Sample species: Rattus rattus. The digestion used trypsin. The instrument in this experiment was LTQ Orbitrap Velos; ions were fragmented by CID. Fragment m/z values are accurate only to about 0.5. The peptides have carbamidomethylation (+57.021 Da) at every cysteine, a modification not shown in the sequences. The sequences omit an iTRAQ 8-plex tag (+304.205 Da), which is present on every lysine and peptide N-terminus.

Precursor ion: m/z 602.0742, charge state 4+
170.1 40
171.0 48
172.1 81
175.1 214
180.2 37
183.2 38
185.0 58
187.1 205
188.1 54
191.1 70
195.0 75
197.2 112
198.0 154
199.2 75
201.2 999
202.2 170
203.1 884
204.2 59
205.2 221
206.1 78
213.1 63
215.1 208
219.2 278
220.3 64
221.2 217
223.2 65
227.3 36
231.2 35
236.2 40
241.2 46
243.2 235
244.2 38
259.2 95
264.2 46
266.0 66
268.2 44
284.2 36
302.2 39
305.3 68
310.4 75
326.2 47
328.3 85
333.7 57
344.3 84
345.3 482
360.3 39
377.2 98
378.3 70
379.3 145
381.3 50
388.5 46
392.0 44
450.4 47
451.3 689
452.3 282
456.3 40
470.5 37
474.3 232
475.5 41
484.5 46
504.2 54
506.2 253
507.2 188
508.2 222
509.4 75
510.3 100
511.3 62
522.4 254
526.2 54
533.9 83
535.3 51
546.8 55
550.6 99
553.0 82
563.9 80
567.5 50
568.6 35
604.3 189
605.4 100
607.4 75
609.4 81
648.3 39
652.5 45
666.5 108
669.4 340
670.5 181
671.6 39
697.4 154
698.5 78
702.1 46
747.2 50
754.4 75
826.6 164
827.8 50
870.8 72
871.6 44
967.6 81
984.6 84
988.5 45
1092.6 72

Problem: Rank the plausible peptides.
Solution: M(+15.99)TLADDVTLDDLIM(+15.99)AK (prob. 99%)

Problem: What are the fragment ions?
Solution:
451.3,y1
522.4,y2
669.4,y3
666.5,b3
967.6,b6
535.3,b2-H2O
648.3,b3-H2O

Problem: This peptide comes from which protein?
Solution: 26S proteasome regulatory subunit 4 (Psmc1, P62193, Rattus norvegicus), residues 372 to 387.

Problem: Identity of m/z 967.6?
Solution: The peak at m/z 967.6 is assigned to b6, which represents the first 6 residues (MTLADD), charge 1+.

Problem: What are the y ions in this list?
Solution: y1, y2 and y3.

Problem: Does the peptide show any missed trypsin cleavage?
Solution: Count: 0.